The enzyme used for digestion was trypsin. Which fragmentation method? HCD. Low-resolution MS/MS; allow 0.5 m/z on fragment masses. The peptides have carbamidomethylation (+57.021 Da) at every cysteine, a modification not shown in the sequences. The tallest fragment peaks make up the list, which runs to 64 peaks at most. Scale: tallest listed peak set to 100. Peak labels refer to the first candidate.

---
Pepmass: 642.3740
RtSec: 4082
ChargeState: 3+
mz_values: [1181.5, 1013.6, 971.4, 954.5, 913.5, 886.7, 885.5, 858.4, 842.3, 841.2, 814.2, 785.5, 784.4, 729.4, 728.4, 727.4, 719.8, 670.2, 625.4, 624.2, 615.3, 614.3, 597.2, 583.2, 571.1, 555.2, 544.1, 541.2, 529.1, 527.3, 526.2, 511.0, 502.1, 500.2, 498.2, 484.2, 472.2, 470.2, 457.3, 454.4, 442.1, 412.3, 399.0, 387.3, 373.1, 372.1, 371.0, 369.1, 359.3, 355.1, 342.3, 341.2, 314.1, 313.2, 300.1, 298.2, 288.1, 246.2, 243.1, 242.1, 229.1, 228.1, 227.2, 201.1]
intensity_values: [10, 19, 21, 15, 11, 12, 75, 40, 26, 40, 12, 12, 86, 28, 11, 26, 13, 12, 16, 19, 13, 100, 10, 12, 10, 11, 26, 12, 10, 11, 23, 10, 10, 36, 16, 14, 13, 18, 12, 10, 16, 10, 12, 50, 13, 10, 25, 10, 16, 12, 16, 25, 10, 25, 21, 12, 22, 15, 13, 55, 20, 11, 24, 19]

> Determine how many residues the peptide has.
17 amino acid residues.

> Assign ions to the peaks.
y2 = 246.2, y3 = 359.3, y4 = 472.2, y6 = 729.4, y7 = 858.4, y8 = 971.4, b2 = 227.2, b3 = 298.2, b5 = 526.2, b9 = 954.5, b13++ = 727.4, y3-H2O = 341.2, b8-H2O++ = 412.3, a5 = 498.2, b5 isotope = 527.3

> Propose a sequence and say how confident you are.
#1 IIAPMLSDILEEQILVK (confidence 99%)

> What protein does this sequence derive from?
Stage II sporulation protein E (spoIIE, P37475), residues 553 to 569.

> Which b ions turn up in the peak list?
b2, b3, b5, b9 and b13.

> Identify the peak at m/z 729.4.
Identity of m/z 729.4: y6 - the last 6 residues (EQILVK), charge 1+.